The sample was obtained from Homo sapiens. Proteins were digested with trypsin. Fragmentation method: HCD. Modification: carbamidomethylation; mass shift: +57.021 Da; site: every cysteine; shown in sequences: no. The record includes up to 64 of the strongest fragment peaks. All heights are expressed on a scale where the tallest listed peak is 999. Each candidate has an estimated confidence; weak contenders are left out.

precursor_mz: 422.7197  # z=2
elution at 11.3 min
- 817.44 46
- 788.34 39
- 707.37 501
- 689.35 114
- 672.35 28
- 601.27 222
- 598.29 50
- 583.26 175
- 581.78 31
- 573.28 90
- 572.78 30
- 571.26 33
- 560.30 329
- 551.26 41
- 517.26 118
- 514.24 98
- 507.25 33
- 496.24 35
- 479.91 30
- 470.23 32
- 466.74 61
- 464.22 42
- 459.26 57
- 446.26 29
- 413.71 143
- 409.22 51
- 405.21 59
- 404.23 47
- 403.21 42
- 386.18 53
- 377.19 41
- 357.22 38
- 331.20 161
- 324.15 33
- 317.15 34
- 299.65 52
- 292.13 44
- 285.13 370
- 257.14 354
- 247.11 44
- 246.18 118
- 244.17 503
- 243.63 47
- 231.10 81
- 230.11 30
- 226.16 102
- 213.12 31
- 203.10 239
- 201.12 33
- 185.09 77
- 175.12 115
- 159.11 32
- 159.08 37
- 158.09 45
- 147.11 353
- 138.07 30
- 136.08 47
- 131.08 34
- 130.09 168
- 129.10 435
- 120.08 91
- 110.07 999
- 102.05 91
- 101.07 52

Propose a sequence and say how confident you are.
HFTQSPK
Posterior probability: 0.99

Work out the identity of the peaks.
| m/z | ion |
|---|---|
| 101.07 | Q immonium |
| 110.07 | H immonium |
| 120.08 | F immonium |
| 129.10 | y1-H2O |
| 130.09 | y1-NH3 |
| 147.11 | y1 |
| 185.09 | int(SP) |
| 226.16 | y2-H2O |
| 230.11 | int(TQ) |
| 244.17 | y2 |
| 257.14 | a2 |
| 285.13 | b2 |
| 292.13 | b5-H2O++ |
| 317.15 | int(TQS) |
| 331.20 | y3 |
| 386.18 | b3 |
| 413.71 | parent-H2O++ |
| 459.26 | y4 |
| 464.22 | int(FTQS) |
| 514.24 | b4 |
| 560.30 | y5 |
| 573.28 | a5 |
| 583.26 | b5-H2O |
| 601.27 | b5 |
| 707.37 | y6 |

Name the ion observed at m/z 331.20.
m/z: 331.20 | Ion: y3 | Description: the last 3 residues (SPK), charge 1+